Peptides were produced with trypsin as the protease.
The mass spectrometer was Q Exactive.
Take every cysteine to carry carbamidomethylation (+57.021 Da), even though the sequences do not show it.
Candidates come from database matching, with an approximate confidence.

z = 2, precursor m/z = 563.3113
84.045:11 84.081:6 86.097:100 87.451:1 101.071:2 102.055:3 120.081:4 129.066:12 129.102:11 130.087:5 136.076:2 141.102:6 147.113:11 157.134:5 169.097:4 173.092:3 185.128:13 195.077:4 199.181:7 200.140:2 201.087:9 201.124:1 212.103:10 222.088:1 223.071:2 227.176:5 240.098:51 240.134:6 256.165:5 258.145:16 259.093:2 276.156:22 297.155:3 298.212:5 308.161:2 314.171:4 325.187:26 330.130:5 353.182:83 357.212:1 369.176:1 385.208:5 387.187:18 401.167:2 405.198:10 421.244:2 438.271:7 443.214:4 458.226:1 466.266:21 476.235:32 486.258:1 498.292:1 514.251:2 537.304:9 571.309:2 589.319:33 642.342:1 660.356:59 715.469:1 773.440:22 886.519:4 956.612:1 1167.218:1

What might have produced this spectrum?
(-17.03)-QQLLALAEEK
Estimated confidence: secure, 99%

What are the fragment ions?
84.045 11 a1
84.081 6 immonium K-NH3
86.097 100 immonium L/I
87.451 1 ?
101.071 2 immonium Q
102.055 3 immonium E
120.081 4 ?
129.066 12 ?
129.102 11 y1-H2O
130.087 5 y1-NH3
136.076 2 ?
141.102 6 ?
147.113 11 y1
157.134 5 int(LA-CO)
169.097 4 ?
173.092 3 int(AE-CO)
185.128 13 int(LA)
195.077 4 ?
199.181 7 int(LL-CO)
200.140 2 ?
201.087 9 int(AE)
201.124 1 ?
212.103 10 a2
222.088 1 b2-H2O
223.071 2 b2-NH3
227.176 5 int(LL)
240.098 51 b2
240.134 6 ?
256.165 5 int(ALA)
258.145 16 y2-H2O
259.093 2 int(EE)
276.156 22 y2
297.155 3 ?
298.212 5 int(LLA)
308.161 2 ?
314.171 4 int(LAE)
325.187 26 a3
330.130 5 int(AEE)
353.182 83 b3
357.212 1 ?
369.176 1 ?
385.208 5 int(ALAE)
387.187 18 y3-H2O
401.167 2 ?
405.198 10 y3
421.244 2 ?
438.271 7 a4
443.214 4 int(LAEE)
458.226 1 y4-H2O
466.266 21 b4
476.235 32 y4
486.258 1 ?
498.292 1 ?
514.251 2 ?
537.304 9 b5
571.309 2 y5-H2O
589.319 33 y5
642.342 1 y6-H2O
660.356 59 y6
715.469 1 ?
773.440 22 y7
886.519 4 y8
956.612 1 ?
1167.218 1 ?

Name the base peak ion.
Identity of m/z 86.097: immonium L/I - the immonium ion of leucine or isoleucine.

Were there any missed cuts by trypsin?
No missed sites.

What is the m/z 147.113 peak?
mz=147.113; ion=y1; description=the last residue (K), charge 1+